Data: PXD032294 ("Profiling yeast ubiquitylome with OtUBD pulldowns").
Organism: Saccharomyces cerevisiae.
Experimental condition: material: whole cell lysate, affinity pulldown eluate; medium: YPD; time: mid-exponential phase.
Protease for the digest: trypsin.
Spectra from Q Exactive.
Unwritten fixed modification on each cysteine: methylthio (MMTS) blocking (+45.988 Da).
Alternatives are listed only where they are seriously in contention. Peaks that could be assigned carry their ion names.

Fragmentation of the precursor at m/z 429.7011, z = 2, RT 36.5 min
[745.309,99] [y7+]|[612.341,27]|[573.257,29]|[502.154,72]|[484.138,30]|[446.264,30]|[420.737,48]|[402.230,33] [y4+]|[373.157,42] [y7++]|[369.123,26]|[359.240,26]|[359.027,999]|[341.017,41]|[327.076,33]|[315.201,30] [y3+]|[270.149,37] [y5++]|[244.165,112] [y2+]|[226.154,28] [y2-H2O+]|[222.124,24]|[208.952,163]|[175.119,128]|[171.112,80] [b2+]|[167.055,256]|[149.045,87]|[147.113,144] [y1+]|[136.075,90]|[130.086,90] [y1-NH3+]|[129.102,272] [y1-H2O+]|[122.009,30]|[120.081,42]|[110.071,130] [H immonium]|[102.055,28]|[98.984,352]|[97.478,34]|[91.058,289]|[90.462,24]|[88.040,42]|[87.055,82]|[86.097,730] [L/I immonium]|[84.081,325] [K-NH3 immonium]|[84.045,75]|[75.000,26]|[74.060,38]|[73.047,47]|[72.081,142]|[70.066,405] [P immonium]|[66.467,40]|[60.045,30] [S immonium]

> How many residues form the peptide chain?
8 residues.

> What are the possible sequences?
- LGCHSAPK: 99%

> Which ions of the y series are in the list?
y1, y2, y3, y4, y5 and y7.